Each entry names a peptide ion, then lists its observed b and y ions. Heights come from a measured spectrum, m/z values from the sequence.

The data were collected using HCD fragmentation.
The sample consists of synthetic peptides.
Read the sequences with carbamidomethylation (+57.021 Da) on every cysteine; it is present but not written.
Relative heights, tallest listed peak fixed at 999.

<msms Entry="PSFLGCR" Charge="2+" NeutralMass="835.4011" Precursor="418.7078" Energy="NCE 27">
<mz_values>175.119 185.092 332.160 335.150 392.171 445.245 505.255 652.324 739.356</mz_values>
<intensity_values>30 240 90 10 290 20 310 619 999</intensity_values>
<assignment>"y1" "b2" "b3" "y2" "y3" "b4" "y4" "y5" "y6"</assignment>
</msms>

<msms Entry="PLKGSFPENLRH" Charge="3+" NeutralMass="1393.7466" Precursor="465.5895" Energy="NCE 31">
<mz_values>156.077 211.144 242.150 270.156 312.178 315.684 339.239 364.211 383.204 425.262 456.738 483.293 528.765 539.305 592.812 620.346 630.361 649.354 668.347 765.400 1056.522</mz_values>
<intensity_values>999 140 20 40 60 30 50 50 519 130 40 30 80 400 440 30 190 150 310 420 110</intensity_values>
<assignment>"y1" "b2" "b5^2" "y4^2" "y2" "b6^2" "b3" "b7^2" "y6^2" "y3" "y7^2" "b5" "y9^2" "y4" "y10^2" "b11^2" "b6" "y11^2" "y5" "y6" "y9"</assignment>
</msms>

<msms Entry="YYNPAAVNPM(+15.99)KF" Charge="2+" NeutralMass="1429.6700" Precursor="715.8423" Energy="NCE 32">
<mz_values>166.086 294.181 327.134 441.177 495.758 538.269 552.779 609.267 634.311 652.312 680.304 751.381 779.372 822.418 893.455 990.508 1104.551 1267.614</mz_values>
<intensity_values>20 230 799 300 310 949 30 40 40 440 60 220 30 310 190 999 280 30</intensity_values>
<assignment>"y1" "y2" "b2" "b3" "y9^2" "y4" "y10^2" "b5" "y11^2" "y5" "b6" "y6" "b7" "y7" "y8" "y9" "y10" "y11"</assignment>
</msms>

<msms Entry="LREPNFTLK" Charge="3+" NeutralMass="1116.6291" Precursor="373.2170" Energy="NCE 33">
<mz_values>147.113 181.126 200.121 248.648 254.660 260.197 270.192 305.669 361.245 399.235 496.288 502.780 508.313 610.331 622.356 757.399 858.447</mz_values>
<intensity_values>999 20 70 70 40 609 440 20 440 879 210 30 240 539 60 30 10</intensity_values>
<assignment>"y1" "y3^2" "b3^2" "b4^2" "y4^2" "y2" "b2" "b5^2" "y3" "b3" "b4" "y8^2" "y4" "b5" "y5" "b6" "b7"</assignment>
</msms>